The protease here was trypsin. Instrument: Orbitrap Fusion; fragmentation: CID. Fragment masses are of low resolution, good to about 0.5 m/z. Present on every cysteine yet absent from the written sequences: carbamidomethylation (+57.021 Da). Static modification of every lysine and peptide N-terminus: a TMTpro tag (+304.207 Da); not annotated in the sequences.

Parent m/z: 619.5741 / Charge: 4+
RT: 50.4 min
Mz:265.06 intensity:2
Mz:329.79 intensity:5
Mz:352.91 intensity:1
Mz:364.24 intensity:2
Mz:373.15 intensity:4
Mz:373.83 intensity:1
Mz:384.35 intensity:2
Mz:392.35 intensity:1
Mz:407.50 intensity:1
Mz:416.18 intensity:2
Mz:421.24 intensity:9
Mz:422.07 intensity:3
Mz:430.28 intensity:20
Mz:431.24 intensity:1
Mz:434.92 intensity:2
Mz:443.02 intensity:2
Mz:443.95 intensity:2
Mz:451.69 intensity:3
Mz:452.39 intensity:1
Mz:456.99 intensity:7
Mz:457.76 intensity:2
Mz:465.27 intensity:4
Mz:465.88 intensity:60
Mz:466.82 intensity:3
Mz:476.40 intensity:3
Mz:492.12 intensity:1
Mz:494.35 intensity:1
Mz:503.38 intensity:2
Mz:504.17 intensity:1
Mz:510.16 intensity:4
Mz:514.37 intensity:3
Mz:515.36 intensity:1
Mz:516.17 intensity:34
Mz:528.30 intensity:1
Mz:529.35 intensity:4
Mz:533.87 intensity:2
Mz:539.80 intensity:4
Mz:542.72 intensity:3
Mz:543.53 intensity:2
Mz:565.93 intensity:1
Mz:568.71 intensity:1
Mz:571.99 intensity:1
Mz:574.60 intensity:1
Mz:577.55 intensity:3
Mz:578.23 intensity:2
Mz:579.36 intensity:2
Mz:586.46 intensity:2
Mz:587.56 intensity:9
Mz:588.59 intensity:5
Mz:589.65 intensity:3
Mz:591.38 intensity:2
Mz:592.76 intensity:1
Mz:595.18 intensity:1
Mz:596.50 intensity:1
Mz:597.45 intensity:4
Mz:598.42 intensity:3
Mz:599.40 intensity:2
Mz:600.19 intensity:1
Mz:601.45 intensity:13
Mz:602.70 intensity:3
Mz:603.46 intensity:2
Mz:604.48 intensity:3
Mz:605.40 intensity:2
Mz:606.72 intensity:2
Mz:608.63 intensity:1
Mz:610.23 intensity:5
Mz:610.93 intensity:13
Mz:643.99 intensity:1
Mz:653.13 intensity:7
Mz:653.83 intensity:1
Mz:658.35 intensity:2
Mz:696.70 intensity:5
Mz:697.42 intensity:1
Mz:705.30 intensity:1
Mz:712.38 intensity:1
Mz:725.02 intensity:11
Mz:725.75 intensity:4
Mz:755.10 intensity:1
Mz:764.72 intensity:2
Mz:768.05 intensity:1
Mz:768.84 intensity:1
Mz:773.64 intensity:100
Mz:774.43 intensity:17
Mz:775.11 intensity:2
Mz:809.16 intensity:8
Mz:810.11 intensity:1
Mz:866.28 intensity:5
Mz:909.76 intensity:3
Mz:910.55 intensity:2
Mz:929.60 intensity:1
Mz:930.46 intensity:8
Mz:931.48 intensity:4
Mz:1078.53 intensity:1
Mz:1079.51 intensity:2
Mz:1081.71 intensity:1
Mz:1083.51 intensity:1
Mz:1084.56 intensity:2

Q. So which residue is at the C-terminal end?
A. Arginine, written R.

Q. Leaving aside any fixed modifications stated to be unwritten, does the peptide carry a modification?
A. No.

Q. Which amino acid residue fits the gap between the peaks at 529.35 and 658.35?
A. The residue matching the gap of 129.00 is glutamate (E), residue mass 129.04.

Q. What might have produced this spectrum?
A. SHESNAPGSAGGQASEKPR
Certainty: very strong

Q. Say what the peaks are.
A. 653.13 = y10^2, 725.02 = y12^2, 773.64 = y13^2, 516.17 = y13^3, 809.16 = y14^2, 909.76 = y16^2, 529.35 = b2, 658.35 = b3, 430.28 = b5^2, 930.46 = b6, 465.88 = b6^2, 421.24 = b5-18^2, 931.48 = b6 13C

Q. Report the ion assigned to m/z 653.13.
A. mz=653.13; ion=y10^2; description=the last 10 residues (AGGQASEKPR), charge 2+

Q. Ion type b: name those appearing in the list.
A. b2, b3, b5 and b6.